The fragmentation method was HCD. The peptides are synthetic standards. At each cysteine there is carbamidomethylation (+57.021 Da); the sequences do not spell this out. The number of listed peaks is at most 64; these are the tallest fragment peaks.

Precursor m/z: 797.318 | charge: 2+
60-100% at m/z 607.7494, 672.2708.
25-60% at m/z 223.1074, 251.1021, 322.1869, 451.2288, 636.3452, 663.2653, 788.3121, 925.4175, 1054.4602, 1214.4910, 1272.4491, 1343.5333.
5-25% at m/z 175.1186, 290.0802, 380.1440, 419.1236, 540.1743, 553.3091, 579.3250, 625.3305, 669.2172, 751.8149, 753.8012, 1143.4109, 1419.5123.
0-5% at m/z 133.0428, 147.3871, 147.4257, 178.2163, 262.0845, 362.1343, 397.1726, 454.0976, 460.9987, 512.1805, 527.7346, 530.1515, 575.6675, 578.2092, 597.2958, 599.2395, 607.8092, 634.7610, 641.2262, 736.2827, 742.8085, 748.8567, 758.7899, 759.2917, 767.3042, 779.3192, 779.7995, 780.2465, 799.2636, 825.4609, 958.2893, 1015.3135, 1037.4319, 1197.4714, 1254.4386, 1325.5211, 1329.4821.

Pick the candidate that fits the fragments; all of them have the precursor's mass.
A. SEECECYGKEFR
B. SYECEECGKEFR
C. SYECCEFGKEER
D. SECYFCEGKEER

B

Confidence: 99%
Peak identities:
* 133.0428 = immonium C(cam)
* 175.1186 = y1
* 223.1074 = a2
* 251.1021 = b2
* 262.0845 = internal-EC-CO
* 290.0802 = internal-EC
* 322.1869 = y2
* 362.1343 = b3-H2O
* 380.1440 = b3
* 419.1236 = internal-ECE
* 451.2288 = y3
* 512.1805 = a4
* 527.7346 = y8(2+)
* 540.1743 = b4
* 579.3250 = y4
* 599.2395 = y9-NH3(2+)
* 607.7494 = y9(2+)
* 636.3452 = y5
* 641.2262 = a5
* 663.2653 = y10-H2O(2+)
* 669.2172 = b5
* 672.2708 = y10(2+)
* 753.8012 = y11(2+)
* 780.2465 = b6-H2O
* 788.3121 = parent-H2O(2+)
* 925.4175 = y7
* 958.2893 = b7
* 1015.3135 = b8
* 1037.4319 = y8-NH3
* 1054.4602 = y8
* 1143.4109 = b9
* 1197.4714 = y9-NH3
* 1214.4910 = y9
* 1254.4386 = b10-H2O
* 1272.4491 = b10
* 1325.5211 = y10-H2O
* 1343.5333 = y10
* 1419.5123 = b11